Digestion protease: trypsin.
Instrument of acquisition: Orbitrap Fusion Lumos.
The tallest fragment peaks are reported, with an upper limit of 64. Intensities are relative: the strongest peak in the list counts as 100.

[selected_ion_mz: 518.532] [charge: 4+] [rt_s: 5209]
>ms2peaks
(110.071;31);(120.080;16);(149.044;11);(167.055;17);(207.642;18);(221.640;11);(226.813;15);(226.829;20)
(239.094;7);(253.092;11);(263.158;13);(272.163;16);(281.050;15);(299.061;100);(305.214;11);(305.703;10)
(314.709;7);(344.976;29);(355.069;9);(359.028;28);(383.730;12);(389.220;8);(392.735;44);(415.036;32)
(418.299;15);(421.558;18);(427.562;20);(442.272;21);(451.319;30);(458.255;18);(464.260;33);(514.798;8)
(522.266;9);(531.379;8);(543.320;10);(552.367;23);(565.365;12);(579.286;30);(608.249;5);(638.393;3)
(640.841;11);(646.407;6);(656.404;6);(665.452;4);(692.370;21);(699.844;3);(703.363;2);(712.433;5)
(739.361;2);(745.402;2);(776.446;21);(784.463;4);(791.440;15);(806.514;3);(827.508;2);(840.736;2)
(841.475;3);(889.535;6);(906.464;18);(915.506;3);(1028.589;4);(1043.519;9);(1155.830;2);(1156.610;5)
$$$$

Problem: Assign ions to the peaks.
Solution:
  464.260 y4
  579.286 y5
  692.370 y6
  791.440 y7
  906.464 y8
  1043.519 y9
  522.266 y9++
  1156.610 y10
  442.272 b1
  221.640 b1++
  543.320 b2
  272.163 b2++
  656.404 b3
  784.463 b4
  392.735 b4++
  915.506 b5
  458.255 b5++
  1028.589 b6
  514.798 b6++
  389.220 b7+++
  640.841 b8++
  427.562 b8+++
  699.844 y12-NH3++
  263.158 b2-H2O++
  638.393 b3-H2O
  383.730 b4-H2O++
  253.092 internal HD
  110.071 immonium H
  120.080 immonium F
  305.214 whole tag

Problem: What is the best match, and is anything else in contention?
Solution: [TMTpro]-HTIQMLHDVLDAFAR
Chance of being right: 0.99

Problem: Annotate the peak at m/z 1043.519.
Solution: m/z: 1043.519 | Ion: y9 | Description: the last 9 residues (HDVLDAFAR), charge 1+

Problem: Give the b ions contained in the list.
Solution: b1, b2, b3, b4, b5, b6, b7 and b8.